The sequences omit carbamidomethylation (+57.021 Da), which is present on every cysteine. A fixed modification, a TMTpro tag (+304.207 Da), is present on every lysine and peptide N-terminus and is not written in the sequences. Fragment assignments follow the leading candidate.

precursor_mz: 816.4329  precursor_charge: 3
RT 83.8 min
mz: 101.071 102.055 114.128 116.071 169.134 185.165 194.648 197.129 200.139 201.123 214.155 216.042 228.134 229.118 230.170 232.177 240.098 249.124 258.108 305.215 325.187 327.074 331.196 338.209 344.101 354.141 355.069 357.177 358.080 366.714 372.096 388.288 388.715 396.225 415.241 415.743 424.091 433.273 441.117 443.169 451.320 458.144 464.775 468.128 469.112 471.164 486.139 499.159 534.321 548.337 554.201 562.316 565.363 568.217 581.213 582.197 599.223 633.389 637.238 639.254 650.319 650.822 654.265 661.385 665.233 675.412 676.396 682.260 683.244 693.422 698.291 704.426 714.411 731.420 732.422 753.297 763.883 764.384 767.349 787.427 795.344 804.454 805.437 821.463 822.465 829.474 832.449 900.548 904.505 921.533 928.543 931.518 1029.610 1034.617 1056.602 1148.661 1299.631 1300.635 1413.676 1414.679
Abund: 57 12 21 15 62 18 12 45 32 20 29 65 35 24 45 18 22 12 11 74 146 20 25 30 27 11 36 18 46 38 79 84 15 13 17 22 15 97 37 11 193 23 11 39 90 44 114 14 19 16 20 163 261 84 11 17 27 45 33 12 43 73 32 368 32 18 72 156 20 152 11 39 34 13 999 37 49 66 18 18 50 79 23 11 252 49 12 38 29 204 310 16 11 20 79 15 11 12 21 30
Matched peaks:
451.320	y1
565.363	y2
693.422	y3
822.465	y4
921.533	y5
1034.617	y6
1148.661	y7
433.273	b1
562.316	b2
661.385	b3
732.422	b4
829.474	b5
928.543	b6
1056.602	b7
1299.631	b8
1413.676	b9
548.337	y2-NH3
675.412	y3-H2O
676.396	y3-NH3
804.454	y4-H2O
805.437	y4-NH3
904.505	y5-NH3
714.411	b4-H2O
534.321	a2
633.389	a3
704.426	a4
900.548	a6
169.134	int(PV-CO)
197.129	int(PV)
200.139	int(VQ-CO)
201.123	int(EV-CO)
228.134	int(VQ)
229.118	int(EV)
240.098	int(EQ-H2O)
258.108	int(EQ)
325.187	int(PVQ)
344.101	int(QY[+79.9663]-CO)
357.177	int(VEQ)
358.080	int(Y[+79.9663]N)
372.096	int(QY[+79.9663])
396.225	int(APVQ)
471.164	int(VQY[+79.9663])
486.139	int(QY[+79.9663]N)
568.217	int(PVQY[+79.9663])
599.223	int(QY[+79.9663]NI)
682.260	int(PVQY[+79.9663]N)
795.344	int(PVQY[+79.9663]NI)
101.071	imm Q
102.055	imm E
216.042	imm Y(ph)
305.215	intact tag
1300.635	b8 iso1
1414.679	b9 iso1
Matches:
1) QEVAPVQY[+79.9663]NIVEQNK (high, 99%)
Modified residues: phosphorylation on Y8
Matched intensity: 80%
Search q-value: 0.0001
Species: Homo sapiens
Observed mass: 2446.277 Da
Stretches of unproven order: none

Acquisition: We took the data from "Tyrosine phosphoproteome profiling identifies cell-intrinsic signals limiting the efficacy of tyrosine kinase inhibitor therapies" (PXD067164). The sample was prepared from Homo sapiens. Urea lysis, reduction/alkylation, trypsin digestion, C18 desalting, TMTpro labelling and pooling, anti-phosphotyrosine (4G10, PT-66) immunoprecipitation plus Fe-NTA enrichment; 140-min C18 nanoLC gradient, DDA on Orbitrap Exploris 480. Conditions of this sample: material: cultured cancer cells; medium: RPMI-1640 with 10% FBS; extract: phosphotyrosine peptide immunoprecipitation then Fe-NTA enrichment. The proteins were cleaved with trypsin. Precursors were fragmented using HCD; instrument: Orbitrap Exploris 480.